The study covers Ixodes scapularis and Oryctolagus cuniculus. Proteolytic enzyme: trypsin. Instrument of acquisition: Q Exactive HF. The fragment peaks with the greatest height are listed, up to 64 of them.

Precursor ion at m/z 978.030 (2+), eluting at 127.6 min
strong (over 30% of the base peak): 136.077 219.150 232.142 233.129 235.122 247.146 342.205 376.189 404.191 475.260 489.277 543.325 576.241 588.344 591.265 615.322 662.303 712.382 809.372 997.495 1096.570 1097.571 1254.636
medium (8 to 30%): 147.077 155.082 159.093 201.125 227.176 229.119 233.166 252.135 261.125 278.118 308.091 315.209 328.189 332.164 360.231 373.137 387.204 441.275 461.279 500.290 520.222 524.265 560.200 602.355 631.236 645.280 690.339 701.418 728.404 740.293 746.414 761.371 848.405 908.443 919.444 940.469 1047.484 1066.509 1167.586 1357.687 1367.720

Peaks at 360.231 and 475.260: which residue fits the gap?
The residue mass of aspartate (D) is 115.027, which matches the gap of 115.029.

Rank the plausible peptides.
VFLDLLSAVGNNPHAAFGL - confident

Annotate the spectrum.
{"219.150": "a2", "247.146": "b2", "342.205": "internal LDL", "360.231": "b3", "376.189": "internal FLD", "475.260": "b4", "489.277": "internal FLDL", "524.265": "internal PHAAF", "588.344": "b5", "615.322": "y6", "701.418": "b6", "712.382": "y7", "940.469": "y9", "997.495": "y10", "1096.570": "y11", "1167.586": "y12", "1254.636": "y13", "1367.720": "y14"}

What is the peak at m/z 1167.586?
The signal at m/z 1167.586 is annotated y12: the last 12 residues (AVGNNPHAAFGL), charge 1+.

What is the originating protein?
Putative vitellogenin-2 (A0A4D5RG15, Ixodes scapularis), residues 386 to 404 (other genes whose proteins hold it: 1).

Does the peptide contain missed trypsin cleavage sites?
It has none.

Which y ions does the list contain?
y6, y7, y9, y10, y11, y12, y13 and y14.